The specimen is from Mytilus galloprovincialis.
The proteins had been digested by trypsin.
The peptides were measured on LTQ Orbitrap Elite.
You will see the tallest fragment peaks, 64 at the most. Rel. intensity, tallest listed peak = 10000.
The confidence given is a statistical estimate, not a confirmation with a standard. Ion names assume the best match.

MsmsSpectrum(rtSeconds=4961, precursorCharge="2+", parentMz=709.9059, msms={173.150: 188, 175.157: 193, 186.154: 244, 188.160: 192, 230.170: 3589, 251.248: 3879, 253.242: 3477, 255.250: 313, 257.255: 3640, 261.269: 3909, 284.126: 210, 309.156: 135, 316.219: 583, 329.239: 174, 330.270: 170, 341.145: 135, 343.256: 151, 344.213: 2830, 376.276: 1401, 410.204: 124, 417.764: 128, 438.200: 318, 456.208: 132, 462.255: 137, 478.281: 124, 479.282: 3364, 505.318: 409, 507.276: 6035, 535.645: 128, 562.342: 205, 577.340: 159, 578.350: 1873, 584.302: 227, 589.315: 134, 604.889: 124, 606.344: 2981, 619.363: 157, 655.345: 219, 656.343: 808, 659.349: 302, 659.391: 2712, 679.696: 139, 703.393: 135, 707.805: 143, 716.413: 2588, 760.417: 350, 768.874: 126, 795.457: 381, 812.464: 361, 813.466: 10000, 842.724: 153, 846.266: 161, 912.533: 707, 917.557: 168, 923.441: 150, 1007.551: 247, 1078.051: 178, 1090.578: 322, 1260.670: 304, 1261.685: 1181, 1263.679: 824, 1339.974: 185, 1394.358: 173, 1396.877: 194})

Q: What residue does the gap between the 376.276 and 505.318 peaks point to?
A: Gap of 129.042 observed, consistent with residue mass 129.043 for glutamate (E).

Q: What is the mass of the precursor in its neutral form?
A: 1417.797 Da, the result of (m/z minus 1.00728) times 2.

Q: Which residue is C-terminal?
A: Residue: lysine (K).

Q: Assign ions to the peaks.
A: y1 +K(+229.16) 376.276, y2 +E 505.318, y3 +G 562.342, y4 +P 659.391, y5 +G 716.413, y6 +P 813.466, y7 +V 912.533, b1 +(+229.16)-N 344.213, b2 +Y 507.276, b3 +V 606.344, b4 +P 703.393, b5 +G 760.417, y6-H2O 795.457, b3-NH3 589.315, a1 316.219, a2 479.282, a3 578.350, PGE internal 284.126, PGPG internal 309.156, GPGE internal 341.145, PGPGE internal 438.200, whole tag 230.170

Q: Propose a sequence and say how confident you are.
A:
#1 (+229.16)-NYVPGPGEK(+229.16): 99%

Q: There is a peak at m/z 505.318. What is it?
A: m/z 505.318 is assigned as y2, that is, the last 2 residues (EK), charge 1+.

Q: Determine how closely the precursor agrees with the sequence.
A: Error +0.1 ppm vs. calculated m/z 709.9058.